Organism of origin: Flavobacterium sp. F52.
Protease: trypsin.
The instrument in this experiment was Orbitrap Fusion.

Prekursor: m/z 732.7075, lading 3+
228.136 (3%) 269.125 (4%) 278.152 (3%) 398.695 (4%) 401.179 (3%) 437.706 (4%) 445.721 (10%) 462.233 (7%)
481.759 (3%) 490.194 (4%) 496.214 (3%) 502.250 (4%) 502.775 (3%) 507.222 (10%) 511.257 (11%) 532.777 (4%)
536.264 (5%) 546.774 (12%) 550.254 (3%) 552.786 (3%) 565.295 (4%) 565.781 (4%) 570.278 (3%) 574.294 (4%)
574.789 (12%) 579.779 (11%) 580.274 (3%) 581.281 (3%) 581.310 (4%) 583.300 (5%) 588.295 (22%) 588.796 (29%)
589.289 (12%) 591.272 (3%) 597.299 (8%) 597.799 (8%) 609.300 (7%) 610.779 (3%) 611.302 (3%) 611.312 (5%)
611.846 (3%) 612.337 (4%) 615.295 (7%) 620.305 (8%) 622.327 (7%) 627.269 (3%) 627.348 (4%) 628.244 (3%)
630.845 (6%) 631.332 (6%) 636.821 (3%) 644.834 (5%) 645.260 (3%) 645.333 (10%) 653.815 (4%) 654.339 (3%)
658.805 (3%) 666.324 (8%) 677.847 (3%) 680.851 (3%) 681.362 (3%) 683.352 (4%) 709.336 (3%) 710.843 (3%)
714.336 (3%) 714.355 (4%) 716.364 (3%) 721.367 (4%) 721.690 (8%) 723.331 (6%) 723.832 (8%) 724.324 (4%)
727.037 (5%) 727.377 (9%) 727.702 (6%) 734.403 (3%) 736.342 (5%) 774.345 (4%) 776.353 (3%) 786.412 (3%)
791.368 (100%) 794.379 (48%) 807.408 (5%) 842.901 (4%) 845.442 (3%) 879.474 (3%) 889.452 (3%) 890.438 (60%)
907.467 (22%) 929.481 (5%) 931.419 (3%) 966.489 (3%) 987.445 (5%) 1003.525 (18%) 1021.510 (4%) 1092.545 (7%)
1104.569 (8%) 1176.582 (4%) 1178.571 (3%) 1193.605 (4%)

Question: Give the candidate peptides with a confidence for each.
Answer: {"KAFDFGQLNATLVGNINDMK": "near certain"}

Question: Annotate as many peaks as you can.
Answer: [(278.152, "y2+"), (507.222, "y4+"), (620.305, "y5+"), (791.368, "y7+"), (890.438, "y8+"), (445.721, "y8++"), (1003.525, "y9+"), (1104.569, "y10+"), (552.786, "y10++"), (645.333, "y12++"), (462.233, "b4+"), (609.300, "b5+"), (666.324, "b6+"), (794.379, "b7+"), (907.467, "b8+"), (1021.510, "b9+"), (511.257, "b9++"), (1092.545, "b10+"), (546.774, "b10++"), (1193.605, "b11+"), (597.299, "b11++"), (845.442, "b16++"), (490.194, "y4-NH3+"), (774.345, "y7-NH3+"), (636.821, "y12-NH3++"), (889.452, "b8-H2O+"), (502.250, "b9-H2O++"), (588.295, "b11-H2O++"), (644.834, "b12-H2O++"), (581.310, "a5+"), (879.474, "a8+"), (727.037, "prec-NH3+++"), (588.796, "b11-H2O++ 13C"), (597.799, "b11++ 13C"), (727.377, "prec-NH3+++ 13C")]

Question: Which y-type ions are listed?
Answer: y2, y4, y5, y7, y8, y9, y10 and y12.